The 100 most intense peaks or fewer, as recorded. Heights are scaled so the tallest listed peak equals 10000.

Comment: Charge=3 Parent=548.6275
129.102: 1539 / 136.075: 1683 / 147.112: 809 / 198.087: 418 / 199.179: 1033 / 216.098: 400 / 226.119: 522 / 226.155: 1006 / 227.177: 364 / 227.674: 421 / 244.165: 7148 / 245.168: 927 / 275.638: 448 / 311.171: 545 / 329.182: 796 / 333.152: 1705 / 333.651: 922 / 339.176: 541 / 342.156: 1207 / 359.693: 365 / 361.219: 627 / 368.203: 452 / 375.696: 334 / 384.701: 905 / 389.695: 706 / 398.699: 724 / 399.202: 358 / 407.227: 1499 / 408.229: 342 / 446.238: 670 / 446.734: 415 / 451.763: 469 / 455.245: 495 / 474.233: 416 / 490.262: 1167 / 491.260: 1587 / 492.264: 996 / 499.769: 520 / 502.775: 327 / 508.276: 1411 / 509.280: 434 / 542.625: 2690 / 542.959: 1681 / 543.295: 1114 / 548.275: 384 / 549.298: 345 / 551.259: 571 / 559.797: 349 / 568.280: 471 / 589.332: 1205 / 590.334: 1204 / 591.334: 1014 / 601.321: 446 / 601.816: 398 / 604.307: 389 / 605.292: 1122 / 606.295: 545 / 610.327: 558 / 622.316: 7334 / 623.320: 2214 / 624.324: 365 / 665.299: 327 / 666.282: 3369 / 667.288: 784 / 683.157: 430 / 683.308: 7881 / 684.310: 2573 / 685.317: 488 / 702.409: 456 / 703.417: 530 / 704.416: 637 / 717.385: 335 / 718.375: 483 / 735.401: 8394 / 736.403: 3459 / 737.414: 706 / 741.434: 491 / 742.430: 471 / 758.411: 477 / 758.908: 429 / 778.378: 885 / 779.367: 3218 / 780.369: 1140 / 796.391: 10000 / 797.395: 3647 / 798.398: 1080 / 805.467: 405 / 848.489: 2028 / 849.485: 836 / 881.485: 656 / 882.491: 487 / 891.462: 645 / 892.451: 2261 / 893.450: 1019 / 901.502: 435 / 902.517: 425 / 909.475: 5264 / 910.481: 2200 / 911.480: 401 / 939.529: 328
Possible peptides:
- QARPDDLLINTYPK: 99%
Chemical formula: C73H118N20O23 | Calculated monoisotopic mass: 1642.8679 Da | Bond coverage: 10 of 13 | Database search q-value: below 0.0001 | Source protein: Sulfotransferase 1A3 (SULT1A3, P0DMM9) | Position in protein: 35-48 | Protein's organism: Homo sapiens
Marked peaks:
- y1, 147.112
- y2, 244.165
- y3, 407.227
- y4, 508.276
- y5, 622.316
- y6, 735.401
- y6++, 368.203
- y7, 848.489
- y13++, 758.411
- b5, 568.280
- b6, 683.308
- b6++, 342.156
- b7, 796.391
- b7++, 398.699
- b8, 909.475
- b8++, 455.245
- y1-H2O, 129.102
- y2-H2O, 226.155
- y4-H2O, 490.262
- y5-H2O, 604.307
- y5-NH3, 605.292
- y6-H2O, 717.385
- y6-NH3, 718.375
- y6-NH3++, 359.693
- b3-NH3, 339.176
- b5-NH3, 551.259
- b5-H2O++, 275.638
- b6-H2O, 665.299
- b6-NH3, 666.282
- b6-H2O++, 333.152
- b7-H2O, 778.378
- b7-NH3, 779.367
- b7-H2O++, 389.695
- b8-H2O, 891.462
- b8-NH3, 892.451
- b8-H2O++, 446.238
- b9-H2O++, 502.775
- b10-H2O++, 559.797
- b11-H2O++, 610.327
- a8, 881.485
- precursor-H2O+++, 542.625
- int NT-H2O, 198.087
- int LL-CO, 199.179
- int NT, 216.098
- int LL, 227.177
- int INT-H2O, 311.171
- int INT, 329.182
- imm Y, 136.075
- y2 13C, 245.168
- b6-H2O++ 13C, 333.651
- b7++ 13C, 399.202
- y3 13C, 408.229
- y4 13C, 509.280
- precursor-H2O+++ 13C, 542.959
- precursor-H2O+++ 13C2, 543.295
- y5-NH3 13C, 606.295
- y5 13C, 623.320
- y5 13C2, 624.324
- b6-NH3 13C, 667.288
- b6 13C, 684.310
- b6 13C2, 685.317
- y6 13C, 736.403
- y13++ 13C, 758.908
- b7-NH3 13C, 780.369
- b7 13C, 797.395
- b7 13C2, 798.398
- y7 13C, 849.485
- a8 13C, 882.491
- b8-NH3 13C, 893.450
- b8 13C, 910.481
- b8 13C2, 911.480

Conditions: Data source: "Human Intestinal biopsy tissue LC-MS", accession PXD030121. The sample is from Homo sapiens. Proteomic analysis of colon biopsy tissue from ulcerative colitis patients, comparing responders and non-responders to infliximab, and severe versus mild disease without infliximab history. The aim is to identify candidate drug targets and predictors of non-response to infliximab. Recorded for this sample: material: colon biopsy tissue; clinical group: severe ulcerative colitis; treatment: none (no infliximab history). Protein digestion was performed with trypsin. Instrument: Orbitrap Exploris 480; fragmentation: HCD.